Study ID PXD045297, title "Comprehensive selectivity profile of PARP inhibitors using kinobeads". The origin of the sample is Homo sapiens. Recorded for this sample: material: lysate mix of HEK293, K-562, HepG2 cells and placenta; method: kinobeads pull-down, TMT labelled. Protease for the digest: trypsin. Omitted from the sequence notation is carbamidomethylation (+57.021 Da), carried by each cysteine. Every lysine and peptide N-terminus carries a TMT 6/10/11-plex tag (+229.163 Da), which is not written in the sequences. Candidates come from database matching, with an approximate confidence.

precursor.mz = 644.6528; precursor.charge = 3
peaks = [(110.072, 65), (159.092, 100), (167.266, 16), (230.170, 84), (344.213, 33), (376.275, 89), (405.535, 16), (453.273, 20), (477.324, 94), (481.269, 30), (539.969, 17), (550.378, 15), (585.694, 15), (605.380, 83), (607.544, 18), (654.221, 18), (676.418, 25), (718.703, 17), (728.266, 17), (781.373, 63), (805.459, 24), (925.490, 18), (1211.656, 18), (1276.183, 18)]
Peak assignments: {"y1+": 376.275, "y2+": 477.324, "y3+": 605.380, "y4+": 676.418, "y5+": 805.459, "b1+": 344.213, "b2+": 481.269, "b5+": 781.373, "a2+": 453.273, "Imm-H": 110.072, "Imm-W": 159.092, "tag ion": 230.170}
Ranked matches: {"NHNGEWCEAQTK": "very high"}
Backbone bonds with an ion: 8 of 11 | Source protein: Tyrosine-protein kinase ABL1 (ABL1, P00519) | Observed mass: 1930.937 Da | Cleavage: one end was not made by the enzyme